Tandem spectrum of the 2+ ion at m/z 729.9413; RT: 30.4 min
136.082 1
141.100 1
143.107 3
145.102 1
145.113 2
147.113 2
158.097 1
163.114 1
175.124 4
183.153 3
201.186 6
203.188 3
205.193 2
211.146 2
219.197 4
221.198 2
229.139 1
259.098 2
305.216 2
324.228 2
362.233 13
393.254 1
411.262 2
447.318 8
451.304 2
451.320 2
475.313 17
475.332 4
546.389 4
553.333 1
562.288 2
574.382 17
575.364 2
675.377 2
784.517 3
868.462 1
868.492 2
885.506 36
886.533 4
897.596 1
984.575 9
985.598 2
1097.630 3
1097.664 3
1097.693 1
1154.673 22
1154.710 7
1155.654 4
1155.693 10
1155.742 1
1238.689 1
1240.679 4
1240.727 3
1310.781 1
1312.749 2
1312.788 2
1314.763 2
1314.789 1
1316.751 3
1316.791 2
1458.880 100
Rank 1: [+304.2054]-GLVPILSAASAR - 90%
Modifications: an iTRAQ 8-plex tag on the N-terminus | Molecular formula: C58[13C]7H115N18[15N]O18 | Bond coverage: 5 of 11
Ion assignments: y6 = 562.29, y7 = 675.38, y9 = 885.51, y10 = 984.58, y11 = 1097.66, b1 = 362.23, b2 = 475.31, b3 = 574.38, b5 = 784.52, b6 = 897.60, y9-NH3 = 868.49, a2 = 447.32, a3 = 546.39, precursor = 1458.88, int PIL = 324.23, int PILSAA = 553.33

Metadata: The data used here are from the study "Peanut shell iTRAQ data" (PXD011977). Sample: Arachis hypogaea. Sample details: run type: fraction series; material: shell; extract: high-pH reversed-phase peptide fraction; itraq channels: mixed treatment conditions. The digesting enzyme was trypsin. Instrument = TripleTOF 5600.